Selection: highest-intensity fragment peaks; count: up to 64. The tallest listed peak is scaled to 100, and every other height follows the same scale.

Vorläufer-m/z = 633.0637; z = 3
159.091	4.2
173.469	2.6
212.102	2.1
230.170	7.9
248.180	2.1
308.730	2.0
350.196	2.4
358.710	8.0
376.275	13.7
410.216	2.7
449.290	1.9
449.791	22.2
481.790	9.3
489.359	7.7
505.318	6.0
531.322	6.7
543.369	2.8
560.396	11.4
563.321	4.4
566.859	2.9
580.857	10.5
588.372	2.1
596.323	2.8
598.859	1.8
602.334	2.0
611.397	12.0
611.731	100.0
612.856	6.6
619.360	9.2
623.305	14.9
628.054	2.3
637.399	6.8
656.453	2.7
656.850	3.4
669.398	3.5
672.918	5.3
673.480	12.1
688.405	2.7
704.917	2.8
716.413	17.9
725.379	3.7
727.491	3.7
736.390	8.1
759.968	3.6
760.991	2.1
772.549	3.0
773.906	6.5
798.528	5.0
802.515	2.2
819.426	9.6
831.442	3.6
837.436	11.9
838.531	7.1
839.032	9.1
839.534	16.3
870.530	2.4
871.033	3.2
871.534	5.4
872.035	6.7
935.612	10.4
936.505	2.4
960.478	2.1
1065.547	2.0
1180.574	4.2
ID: [+229.1629]-M[+15.9949]K[+229.1629]LDYVLALK[+229.1629] (0.99)
Modified residues: a TMT 6/10/11-plex tag on the N-terminus, oxidation on M1, a TMT 6/10/11-plex tag on K2 and a TMT 6/10/11-plex tag on K10; Elemental formula: C80[13C]12H156N15[15N]3O21S; Calculated mass: 1896.1727 Da; Mass error: -1.8 ppm; Share of listed intensity explained: 42%; Bond coverage: 7 of 9; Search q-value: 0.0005; Source protein: 40S ribosomal protein s9-like protein (CTHT_0011770, G0S0Z4); Stretches of unproven order: K2-D4
Fragment annotation:
159.091	4.2 n/a
173.469	2.6 n/a
212.102	2.1 n/a
230.170	7.9 whole tag
248.180	2.1 n/a
308.730	2.0 n/a
350.196	2.4 n/a
358.710	8.0 n/a
376.275	13.7 y1
410.216	2.7 n/a
449.290	1.9 n/a
449.791	22.2 n/a
481.790	9.3 b4++
489.359	7.7 y2
505.318	6.0 n/a
531.322	6.7 n/a
543.369	2.8 y3-NH3
560.396	11.4 y3
563.321	4.4 b5++
566.859	2.9 n/a
580.857	10.5 n/a
588.372	2.1 n/a
596.323	2.8 n/a
598.859	1.8 n/a
602.334	2.0 n/a
611.397	12.0 n/a
611.731	100.0 p-CH4SO+++
612.856	6.6 b6++
619.360	9.2 n/a
623.305	14.9 n/a
628.054	2.3 n/a
637.399	6.8 n/a
656.453	2.7 y4-NH3
656.850	3.4 n/a
669.398	3.5 b7++
672.918	5.3 n/a
673.480	12.1 y4
688.405	2.7 n/a
704.917	2.8 b8++
716.413	17.9 n/a
725.379	3.7 n/a
727.491	3.7 n/a
736.390	8.1 n/a
759.968	3.6 n/a
760.991	2.1 y9++
772.549	3.0 y5
773.906	6.5 n/a
798.528	5.0 n/a
802.515	2.2 n/a
819.426	9.6 n/a
831.442	3.6 n/a
837.436	11.9 n/a
838.531	7.1 n/a
839.032	9.1 n/a
839.534	16.3 n/a
870.530	2.4 n/a
871.033	3.2 n/a
871.534	5.4 n/a
872.035	6.7 n/a
935.612	10.4 y6
936.505	2.4 n/a
960.478	2.1 n/a
1065.547	2.0 n/a
1180.574	4.2 n/a

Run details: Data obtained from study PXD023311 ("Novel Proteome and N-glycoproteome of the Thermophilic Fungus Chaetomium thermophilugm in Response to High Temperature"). Sample from Thermochaetoides thermophila. Conditions of this sample: strain: CGMCC 3.17990; material: mycelium; medium: CCM medium; time: 3 days growth; temperature: 30, 50 and 55 °C mixed in one TMT set; fraction: 8. Digestion: trypsin. Instrument and fragmentation method: Q Exactive Plus, HCD.